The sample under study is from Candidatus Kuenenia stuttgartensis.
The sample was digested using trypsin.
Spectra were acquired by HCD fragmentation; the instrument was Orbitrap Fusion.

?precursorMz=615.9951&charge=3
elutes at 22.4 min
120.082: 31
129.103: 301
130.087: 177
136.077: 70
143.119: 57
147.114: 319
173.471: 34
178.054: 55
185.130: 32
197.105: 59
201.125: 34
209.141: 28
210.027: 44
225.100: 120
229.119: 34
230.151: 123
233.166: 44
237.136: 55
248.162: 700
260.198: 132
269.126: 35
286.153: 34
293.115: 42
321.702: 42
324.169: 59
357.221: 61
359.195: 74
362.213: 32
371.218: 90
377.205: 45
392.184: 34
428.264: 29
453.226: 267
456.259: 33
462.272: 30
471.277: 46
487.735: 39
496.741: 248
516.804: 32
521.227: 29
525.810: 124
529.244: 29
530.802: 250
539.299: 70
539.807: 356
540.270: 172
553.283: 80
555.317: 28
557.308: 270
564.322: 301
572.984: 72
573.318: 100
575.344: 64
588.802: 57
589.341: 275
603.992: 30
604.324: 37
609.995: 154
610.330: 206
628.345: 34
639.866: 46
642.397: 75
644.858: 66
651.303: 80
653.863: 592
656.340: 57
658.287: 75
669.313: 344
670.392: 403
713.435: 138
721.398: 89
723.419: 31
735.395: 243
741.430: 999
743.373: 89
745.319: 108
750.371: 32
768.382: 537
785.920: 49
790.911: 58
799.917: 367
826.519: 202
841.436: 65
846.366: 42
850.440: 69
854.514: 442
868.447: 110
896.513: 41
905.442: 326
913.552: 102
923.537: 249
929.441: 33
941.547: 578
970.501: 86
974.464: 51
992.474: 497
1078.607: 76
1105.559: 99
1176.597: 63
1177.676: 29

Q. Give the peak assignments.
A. 147.114 y1 +K, 248.162 y2 +T, 377.205 y3 +E, 540.270 y4 +Y, 669.313 y5 +E, 768.382 y6 +V, 905.442 y7 +H, 453.226 y7^2+, 992.474 y8 +S, 496.741 y8^2+, 1105.559 y9 +I, 553.283 y9^2+, 1176.597 y10 +A, 588.802 y10^2+, 572.984 y15^3+, 286.153 b2 +ER, 456.259 b4 +GI, 557.308 b5 +T, 670.392 b6 +I, 741.430 b7 +A, 371.218 b7^2+, 854.514 b8 +I, 941.547 b9 +S, 471.277 b9^2+, 1078.607 b10 +H, 539.807 b10^2+, 1177.676 b11 +V, 589.341 b11^2+, 653.863 b12^2+ +E, 735.395 b13^2+ +Y, 799.917 b14^2+ +E, 850.440 b15^2+ +T, 129.103 y1-18, 130.087 y1-17, 230.151 y2-18, 359.195 y3-18, 651.303 y5-18, 750.371 y6-18, 974.464 y8-18, 487.735 y8-18^2+, 269.126 b2-17, 539.299 b5-18, 723.419 b7-18, 362.213 b7-18^2+, 923.537 b9-18, 462.272 b9-18^2+, 530.802 b10-18^2+, 644.858 b12-18^2+, 790.911 b14-18^2+, 841.436 b15-18^2+, 428.264 a4, 642.397 a6, 713.435 a7, 826.519 a8, 913.552 a9, 609.995 precursor-18^3+, 185.130 int. IA, 197.105 int. SH-28, 201.125 int. IS, 209.141 int. HV-28, 225.100 int. SH, 229.119 int. VE, 237.136 int. HV, 293.115 int. EY, 324.169 int. SHV, 392.184 int. VEY, 521.227 int. VEYE, 529.244 int. HVEY, 136.077 imm(Y), 573.318 y15^3+ 13C, 610.330 precursor-18^3+ 13C

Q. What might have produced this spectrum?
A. ERGITIAISHVEYETK
Posterior probability: 98%